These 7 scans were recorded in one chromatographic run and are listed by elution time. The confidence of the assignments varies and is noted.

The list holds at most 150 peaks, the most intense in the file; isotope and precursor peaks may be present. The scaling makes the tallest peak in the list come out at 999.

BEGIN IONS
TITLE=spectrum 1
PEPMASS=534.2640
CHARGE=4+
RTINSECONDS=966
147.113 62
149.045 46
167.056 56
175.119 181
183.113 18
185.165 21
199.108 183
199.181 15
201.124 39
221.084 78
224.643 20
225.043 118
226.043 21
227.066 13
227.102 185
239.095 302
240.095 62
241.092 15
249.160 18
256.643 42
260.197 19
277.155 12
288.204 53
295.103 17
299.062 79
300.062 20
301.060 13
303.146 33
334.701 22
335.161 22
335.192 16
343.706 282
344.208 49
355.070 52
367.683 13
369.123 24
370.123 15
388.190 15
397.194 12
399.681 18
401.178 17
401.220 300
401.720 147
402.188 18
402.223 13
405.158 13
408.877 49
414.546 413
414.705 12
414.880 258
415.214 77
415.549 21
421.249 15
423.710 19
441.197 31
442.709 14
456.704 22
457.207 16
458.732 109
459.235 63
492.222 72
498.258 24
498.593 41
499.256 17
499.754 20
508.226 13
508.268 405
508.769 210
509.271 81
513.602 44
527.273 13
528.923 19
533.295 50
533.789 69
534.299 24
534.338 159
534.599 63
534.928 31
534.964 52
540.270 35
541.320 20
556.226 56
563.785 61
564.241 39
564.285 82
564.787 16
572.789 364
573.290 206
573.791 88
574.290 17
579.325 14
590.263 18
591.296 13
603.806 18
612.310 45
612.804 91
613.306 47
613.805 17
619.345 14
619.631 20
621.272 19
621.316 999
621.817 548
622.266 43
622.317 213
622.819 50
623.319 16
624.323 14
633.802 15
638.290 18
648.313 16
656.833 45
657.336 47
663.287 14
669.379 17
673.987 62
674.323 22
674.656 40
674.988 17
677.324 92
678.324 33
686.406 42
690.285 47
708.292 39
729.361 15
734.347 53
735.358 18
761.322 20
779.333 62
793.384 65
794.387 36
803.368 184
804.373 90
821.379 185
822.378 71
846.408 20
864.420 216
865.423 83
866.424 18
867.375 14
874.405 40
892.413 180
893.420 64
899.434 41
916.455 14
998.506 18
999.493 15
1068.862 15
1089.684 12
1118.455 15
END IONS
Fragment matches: nothing assigned
Sequence: none found
Measured neutral mass: 2133.027 Da

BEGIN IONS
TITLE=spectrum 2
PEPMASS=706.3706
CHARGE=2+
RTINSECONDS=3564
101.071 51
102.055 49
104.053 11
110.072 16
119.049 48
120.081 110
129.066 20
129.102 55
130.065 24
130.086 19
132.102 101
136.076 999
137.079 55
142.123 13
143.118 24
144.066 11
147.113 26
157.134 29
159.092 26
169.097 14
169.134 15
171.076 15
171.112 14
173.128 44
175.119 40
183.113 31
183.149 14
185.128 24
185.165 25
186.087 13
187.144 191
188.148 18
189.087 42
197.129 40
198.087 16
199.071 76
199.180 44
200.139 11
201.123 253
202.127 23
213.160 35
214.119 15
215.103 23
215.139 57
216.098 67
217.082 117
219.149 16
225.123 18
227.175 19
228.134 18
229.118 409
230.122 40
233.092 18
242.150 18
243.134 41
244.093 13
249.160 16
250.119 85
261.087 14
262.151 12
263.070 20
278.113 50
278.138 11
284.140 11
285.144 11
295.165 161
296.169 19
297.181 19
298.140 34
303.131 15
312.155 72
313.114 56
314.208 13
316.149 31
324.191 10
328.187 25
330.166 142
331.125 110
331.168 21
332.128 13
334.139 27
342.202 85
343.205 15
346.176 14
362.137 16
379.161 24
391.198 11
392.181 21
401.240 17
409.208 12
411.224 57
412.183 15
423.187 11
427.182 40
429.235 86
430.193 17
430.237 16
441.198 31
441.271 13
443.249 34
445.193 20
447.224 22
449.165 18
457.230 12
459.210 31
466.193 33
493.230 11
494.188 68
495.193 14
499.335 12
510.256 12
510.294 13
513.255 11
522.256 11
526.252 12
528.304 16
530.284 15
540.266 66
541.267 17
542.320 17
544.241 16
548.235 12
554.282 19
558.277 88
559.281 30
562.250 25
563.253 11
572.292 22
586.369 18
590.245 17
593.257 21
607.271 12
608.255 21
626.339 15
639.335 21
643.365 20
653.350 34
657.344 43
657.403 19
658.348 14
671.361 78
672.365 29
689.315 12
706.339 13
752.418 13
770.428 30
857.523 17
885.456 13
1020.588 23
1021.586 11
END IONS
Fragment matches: 147.113 y1, 447.224 y4, 562.250 y5, 215.139 b2, 330.166 b3, 429.235 b4, 129.102 y1-H2O, 130.086 y1-NH3, 316.149 y3-NH3, 430.193 y4-NH3, 544.241 y5-H2O, 197.129 b2-H2O, 312.155 b3-H2O, 411.224 b4-H2O, 187.144 a2, 401.240 a4, 110.072 immonium H, 188.148 a2 iso1, 331.168 b3 iso1, 430.237 b4 iso1, 563.253 y5 iso1
Sequence: ITDVKRHDNADK - 65%
Measured neutral mass: 1410.727 Da
Probable second peptide in the scan: TIDLIKEDLGQIDM(+15.99)VVYSLASPVRK, charge 4, m/z 705.64; its peaks: 443.249 b4, 499.335 y4, 586.369 y5, 657.403 y6, 857.523 y8, 1020.588 y9

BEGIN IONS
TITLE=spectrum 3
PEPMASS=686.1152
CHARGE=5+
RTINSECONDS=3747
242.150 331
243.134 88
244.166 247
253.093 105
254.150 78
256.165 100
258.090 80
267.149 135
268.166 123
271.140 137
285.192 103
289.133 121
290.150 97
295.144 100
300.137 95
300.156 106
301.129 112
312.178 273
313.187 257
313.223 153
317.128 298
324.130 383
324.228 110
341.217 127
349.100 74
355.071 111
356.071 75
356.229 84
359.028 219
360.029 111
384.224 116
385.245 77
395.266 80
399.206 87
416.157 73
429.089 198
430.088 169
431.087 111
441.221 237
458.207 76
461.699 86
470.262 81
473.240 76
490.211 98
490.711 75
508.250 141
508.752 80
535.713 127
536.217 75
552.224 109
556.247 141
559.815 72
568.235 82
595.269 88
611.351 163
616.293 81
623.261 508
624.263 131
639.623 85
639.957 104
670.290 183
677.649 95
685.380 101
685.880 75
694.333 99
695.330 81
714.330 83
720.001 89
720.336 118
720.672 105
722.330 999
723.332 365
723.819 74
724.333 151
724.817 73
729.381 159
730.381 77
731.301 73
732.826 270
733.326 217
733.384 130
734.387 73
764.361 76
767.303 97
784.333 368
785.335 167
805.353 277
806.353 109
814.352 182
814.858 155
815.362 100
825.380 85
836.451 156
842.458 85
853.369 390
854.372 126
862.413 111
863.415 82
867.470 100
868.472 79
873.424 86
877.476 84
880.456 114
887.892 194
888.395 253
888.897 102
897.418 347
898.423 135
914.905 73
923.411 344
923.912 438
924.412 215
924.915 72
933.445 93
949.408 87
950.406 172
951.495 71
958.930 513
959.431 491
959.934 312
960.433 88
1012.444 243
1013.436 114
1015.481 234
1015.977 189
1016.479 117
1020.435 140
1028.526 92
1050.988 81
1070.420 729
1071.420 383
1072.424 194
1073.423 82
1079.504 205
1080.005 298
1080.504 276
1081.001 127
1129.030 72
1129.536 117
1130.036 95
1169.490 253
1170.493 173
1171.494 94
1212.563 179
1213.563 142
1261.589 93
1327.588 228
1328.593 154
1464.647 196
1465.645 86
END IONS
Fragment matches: nothing assigned
Sequence: no reliable match
Measured neutral mass: 3425.540 Da
A peptide near this m/z would explain some peaks: IADQISDAVLDAILEQDPK, charge 3, m/z 685.36; its peaks: 244.166 y2, 300.156 b3, 616.293 y5, 729.381 y6, 842.458 y7, 1028.526 y9

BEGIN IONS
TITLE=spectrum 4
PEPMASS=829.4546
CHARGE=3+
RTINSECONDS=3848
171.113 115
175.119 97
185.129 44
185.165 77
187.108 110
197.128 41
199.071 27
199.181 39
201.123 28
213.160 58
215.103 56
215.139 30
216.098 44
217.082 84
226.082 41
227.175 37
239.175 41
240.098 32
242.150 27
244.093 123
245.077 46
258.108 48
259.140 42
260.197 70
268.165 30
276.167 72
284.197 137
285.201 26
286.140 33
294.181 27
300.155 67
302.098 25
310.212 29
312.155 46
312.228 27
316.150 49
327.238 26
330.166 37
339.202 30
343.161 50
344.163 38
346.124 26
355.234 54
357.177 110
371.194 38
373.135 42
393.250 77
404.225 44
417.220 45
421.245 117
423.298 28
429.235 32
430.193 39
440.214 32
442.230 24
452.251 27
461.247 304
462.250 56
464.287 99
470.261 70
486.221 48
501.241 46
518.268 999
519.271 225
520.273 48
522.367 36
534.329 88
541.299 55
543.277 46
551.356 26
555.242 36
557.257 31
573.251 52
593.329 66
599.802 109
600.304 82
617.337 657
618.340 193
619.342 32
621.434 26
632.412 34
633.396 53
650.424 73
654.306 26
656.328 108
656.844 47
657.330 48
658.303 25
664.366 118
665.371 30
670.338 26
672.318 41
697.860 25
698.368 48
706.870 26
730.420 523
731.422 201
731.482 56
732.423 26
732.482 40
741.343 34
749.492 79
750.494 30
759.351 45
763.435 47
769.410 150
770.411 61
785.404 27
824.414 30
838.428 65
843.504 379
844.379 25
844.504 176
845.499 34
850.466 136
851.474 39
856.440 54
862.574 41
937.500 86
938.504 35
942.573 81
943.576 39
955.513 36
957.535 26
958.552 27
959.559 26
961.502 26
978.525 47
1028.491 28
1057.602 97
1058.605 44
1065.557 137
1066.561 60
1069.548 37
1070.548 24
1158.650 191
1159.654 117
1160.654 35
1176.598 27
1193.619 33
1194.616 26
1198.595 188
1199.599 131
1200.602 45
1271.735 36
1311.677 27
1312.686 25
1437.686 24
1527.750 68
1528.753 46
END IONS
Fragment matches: nothing assigned
Sequence: no reliable match
Measured neutral mass: 2485.342 Da

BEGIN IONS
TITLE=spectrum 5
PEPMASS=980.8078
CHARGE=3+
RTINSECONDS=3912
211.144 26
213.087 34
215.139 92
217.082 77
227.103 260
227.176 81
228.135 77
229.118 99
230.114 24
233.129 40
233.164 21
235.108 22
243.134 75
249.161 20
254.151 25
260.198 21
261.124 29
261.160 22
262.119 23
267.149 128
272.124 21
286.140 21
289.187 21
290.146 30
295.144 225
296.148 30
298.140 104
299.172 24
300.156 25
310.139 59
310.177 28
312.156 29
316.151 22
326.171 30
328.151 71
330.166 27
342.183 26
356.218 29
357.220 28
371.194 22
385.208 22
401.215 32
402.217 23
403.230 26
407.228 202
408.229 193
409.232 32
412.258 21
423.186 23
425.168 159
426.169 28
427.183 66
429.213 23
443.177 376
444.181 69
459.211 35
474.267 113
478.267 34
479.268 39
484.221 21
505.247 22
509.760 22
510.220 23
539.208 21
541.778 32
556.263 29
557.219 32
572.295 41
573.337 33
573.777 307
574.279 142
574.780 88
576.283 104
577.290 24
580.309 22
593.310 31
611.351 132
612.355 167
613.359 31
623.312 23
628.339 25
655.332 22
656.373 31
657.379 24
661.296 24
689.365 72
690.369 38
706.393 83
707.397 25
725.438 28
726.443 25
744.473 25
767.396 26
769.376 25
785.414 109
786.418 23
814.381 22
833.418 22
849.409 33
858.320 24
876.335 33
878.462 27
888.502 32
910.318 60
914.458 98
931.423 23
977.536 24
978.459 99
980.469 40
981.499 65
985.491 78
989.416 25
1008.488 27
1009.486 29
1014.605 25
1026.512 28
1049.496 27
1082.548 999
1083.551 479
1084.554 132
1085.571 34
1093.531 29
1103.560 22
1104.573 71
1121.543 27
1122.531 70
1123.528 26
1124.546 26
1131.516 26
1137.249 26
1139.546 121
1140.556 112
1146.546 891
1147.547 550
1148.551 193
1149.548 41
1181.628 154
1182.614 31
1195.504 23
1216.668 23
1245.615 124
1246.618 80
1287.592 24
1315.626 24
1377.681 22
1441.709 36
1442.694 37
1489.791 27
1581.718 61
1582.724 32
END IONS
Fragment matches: nothing assigned
Sequence: unknown
Measured neutral mass: 2939.402 Da

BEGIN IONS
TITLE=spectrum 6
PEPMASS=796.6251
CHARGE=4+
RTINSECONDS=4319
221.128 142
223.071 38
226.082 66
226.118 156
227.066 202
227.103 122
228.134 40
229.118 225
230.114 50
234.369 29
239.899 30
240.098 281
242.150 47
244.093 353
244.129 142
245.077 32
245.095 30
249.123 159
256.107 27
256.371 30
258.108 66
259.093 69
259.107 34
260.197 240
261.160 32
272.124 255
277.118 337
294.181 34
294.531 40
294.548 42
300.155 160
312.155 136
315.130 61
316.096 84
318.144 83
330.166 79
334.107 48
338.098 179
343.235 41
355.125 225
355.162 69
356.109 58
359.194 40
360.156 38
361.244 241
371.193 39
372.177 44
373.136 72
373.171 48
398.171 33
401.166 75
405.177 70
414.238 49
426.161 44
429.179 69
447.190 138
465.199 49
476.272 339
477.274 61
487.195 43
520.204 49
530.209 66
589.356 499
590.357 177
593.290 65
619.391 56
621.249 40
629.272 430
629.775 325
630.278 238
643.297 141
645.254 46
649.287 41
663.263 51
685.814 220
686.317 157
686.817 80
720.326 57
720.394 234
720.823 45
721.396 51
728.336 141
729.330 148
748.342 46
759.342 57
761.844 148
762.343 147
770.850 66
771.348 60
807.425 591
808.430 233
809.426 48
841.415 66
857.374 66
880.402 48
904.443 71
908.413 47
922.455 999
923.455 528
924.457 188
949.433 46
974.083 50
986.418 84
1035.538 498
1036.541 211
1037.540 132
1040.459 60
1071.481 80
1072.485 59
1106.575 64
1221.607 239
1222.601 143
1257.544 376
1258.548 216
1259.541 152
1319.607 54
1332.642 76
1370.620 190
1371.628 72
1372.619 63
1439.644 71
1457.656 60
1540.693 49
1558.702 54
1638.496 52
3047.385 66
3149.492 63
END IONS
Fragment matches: nothing assigned
Sequence: no reliable match
Measured neutral mass: 3182.471 Da

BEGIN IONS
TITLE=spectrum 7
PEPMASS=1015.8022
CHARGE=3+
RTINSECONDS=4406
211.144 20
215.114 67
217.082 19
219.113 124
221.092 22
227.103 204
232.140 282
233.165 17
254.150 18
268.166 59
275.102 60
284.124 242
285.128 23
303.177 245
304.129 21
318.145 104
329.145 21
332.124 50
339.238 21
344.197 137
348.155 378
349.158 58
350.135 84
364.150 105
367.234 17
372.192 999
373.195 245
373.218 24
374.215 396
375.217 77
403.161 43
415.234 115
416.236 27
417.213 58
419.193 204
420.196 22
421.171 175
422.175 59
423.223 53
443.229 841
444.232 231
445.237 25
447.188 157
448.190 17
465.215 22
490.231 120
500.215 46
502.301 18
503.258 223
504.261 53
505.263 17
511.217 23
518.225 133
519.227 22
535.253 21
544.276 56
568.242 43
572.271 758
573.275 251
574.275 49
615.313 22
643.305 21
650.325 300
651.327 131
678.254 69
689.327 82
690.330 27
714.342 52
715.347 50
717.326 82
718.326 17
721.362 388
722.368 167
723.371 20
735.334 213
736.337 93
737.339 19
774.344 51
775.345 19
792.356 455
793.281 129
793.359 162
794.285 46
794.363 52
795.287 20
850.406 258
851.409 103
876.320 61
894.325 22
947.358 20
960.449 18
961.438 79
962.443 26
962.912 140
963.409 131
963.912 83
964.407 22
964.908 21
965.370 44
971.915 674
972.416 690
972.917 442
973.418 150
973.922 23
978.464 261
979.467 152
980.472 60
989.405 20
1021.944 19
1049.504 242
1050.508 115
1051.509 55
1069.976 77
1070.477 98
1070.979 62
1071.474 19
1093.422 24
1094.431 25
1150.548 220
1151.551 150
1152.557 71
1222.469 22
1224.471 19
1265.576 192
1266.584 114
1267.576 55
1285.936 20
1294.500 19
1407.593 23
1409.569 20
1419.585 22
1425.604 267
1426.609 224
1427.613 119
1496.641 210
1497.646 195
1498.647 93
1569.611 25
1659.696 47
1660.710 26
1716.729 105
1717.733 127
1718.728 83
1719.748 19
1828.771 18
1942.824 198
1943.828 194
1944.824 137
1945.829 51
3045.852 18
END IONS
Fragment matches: nothing assigned
Sequence: no confident match
Measured neutral mass: 3044.385 Da

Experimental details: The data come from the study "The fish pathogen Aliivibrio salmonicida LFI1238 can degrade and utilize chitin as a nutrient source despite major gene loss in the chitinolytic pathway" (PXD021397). Taxonomy: Aliivibrio salmonicida LFI1238. The sample: strain: LFI1238; medium: minimal medium with 1% beta-chitin as sole carbon source; time: mid-exponential phase. Proteins were digested with trypsin. The mass spectrometer used was Q Exactive, with HCD as the fragmentation method.